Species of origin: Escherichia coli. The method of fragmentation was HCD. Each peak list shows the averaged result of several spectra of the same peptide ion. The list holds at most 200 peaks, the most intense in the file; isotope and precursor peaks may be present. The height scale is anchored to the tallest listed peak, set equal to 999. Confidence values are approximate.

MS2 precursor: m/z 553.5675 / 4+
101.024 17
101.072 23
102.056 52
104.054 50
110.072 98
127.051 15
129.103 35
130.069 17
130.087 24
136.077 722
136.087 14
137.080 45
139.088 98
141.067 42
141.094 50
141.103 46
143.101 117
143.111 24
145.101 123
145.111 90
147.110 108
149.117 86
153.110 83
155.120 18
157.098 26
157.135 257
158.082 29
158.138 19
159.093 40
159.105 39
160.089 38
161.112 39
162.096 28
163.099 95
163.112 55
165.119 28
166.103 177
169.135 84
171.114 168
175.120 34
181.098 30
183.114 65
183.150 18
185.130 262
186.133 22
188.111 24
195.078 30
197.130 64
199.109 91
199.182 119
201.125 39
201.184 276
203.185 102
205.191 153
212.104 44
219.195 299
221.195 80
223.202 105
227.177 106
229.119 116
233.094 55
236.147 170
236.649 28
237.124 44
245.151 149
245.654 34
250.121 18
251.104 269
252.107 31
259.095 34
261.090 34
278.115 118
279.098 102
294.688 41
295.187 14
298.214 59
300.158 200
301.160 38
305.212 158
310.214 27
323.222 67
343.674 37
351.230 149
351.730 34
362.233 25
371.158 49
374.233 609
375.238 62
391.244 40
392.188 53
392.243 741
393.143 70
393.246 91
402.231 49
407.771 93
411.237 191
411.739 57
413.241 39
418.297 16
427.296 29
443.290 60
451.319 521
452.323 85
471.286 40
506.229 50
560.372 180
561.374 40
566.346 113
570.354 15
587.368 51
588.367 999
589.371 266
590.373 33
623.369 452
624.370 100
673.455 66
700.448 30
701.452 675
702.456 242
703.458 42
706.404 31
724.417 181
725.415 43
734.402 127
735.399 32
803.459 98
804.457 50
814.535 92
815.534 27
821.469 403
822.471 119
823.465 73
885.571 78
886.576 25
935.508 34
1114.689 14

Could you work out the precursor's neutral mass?
The value is 2210.241 Da, the product of (m/z − 1.00728) and 4.

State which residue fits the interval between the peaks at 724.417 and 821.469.
Observed 97.052, residue mass 97.053, matched to proline (P).

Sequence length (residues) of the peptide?
Length: 15 residues.

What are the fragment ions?
451.319 is y1, 566.346 is y2, 623.369 is y3, 724.417 is y4, 821.469 is y5, 411.237 is y5 2+, 935.508 is y6, 392.243 is b1, 588.367 is b3, 701.452 is b4, 814.535 is b5, 885.571 is b6, 706.404 is y4-H2O, 803.459 is y5-H2O, 402.231 is y5-H2O 2+, 471.286 is b2-H2O, 570.354 is b3-H2O, 560.372 is a3, 673.455 is a4, 157.135 is internal LA-CO, 169.135 is internal PV-CO, 171.114 is internal PT-CO, 181.098 is internal PT-H2O, 185.130 is internal LA, 197.130 is internal PV, 199.109 is internal PT, 199.182 is internal LL-CO, 201.125 is internal LD-CO, 212.104 is internal NP, 227.177 is internal LL, 229.119 is internal LD, 250.121 is internal YN-CO, 251.104 is internal DY-CO, 278.115 is internal YN, 279.098 is internal DY, 298.214 is internal LLA, 300.158 is internal ALD, 310.214 is internal PVL, 371.158 is internal PTGD, 392.188 is internal LDY, 393.143 is internal DYN, 413.241 is internal LALD, 506.229 is internal LDYN, 136.077 is immonium Y, 305.212 is tag ion, 137.080 is immonium Y isotope, 158.138 is internal LA-CO isotope, 186.133 is internal LA isotope, 252.107 is internal DY-CO isotope, 301.160 is internal ALD isotope, 393.246 is b1 isotope, 411.739 is y5 2+ isotope, 452.323 is y1 isotope, 561.374 is a3 isotope, 589.371 is b3 isotope, 590.373 is b3 2nd isotope, 624.370 is y3 isotope, 702.456 is b4 isotope, 703.458 is b4 2nd isotope, 725.415 is y4 isotope, 804.457 is y5-H2O isotope, 815.534 is b5 isotope, 822.471 is y5 isotope, 823.465 is y5 2nd isotope, 886.576 is b6 isotope

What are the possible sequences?
#1 [+304.2054]-SPVLLALDYNPTGDK[+304.2054] [confident]